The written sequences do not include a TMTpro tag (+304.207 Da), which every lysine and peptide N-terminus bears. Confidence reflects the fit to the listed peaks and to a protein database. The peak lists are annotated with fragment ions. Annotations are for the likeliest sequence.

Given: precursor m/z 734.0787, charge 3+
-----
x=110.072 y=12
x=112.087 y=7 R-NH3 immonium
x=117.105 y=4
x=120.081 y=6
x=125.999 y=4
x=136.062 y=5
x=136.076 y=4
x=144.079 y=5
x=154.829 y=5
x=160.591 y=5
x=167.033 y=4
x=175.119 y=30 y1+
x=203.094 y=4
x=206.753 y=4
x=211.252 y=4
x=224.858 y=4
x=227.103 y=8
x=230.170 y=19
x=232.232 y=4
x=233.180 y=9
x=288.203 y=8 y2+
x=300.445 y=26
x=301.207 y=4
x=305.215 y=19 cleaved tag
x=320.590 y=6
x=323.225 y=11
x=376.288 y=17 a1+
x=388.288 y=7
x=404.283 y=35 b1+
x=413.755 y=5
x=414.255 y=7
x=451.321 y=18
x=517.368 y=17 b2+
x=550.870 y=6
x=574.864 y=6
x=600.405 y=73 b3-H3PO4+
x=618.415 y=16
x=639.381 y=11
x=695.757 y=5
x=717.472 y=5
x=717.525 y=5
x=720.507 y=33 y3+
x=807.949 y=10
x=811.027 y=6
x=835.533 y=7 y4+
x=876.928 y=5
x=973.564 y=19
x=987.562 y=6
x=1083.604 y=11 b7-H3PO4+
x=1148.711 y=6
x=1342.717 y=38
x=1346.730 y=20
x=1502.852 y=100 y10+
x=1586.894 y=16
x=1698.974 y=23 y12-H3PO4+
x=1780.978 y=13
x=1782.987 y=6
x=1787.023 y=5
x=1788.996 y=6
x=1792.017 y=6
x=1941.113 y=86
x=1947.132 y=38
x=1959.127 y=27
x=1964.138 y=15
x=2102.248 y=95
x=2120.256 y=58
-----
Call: VLT[+79.9663]PEEQLADKLR
Confidence: very strong, 99%
Mods: phosphorylation on T3
Chemical formula: C82[13C]14H165N20[15N]4O31P
Calculated mass: 2199.2161 Da
Precursor error: -0.8 ppm
Explained intensity: 34%
Bond coverage: 7 of 12
Protein match: Eukaryotic translation initiation factor 3 subunit J (EIF3J, O75822)
Stretches of unproven order: P4-A9

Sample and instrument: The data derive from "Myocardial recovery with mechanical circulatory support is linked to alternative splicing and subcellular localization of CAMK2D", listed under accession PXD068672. Biological source: Homo sapiens. Sample details: material: left ventricular myocardium. Protease for the digest: trypsin. Instrument for these spectra: Q Exactive HF-X. Fragments with a clear isotope pattern were recalculated as singly charged ions.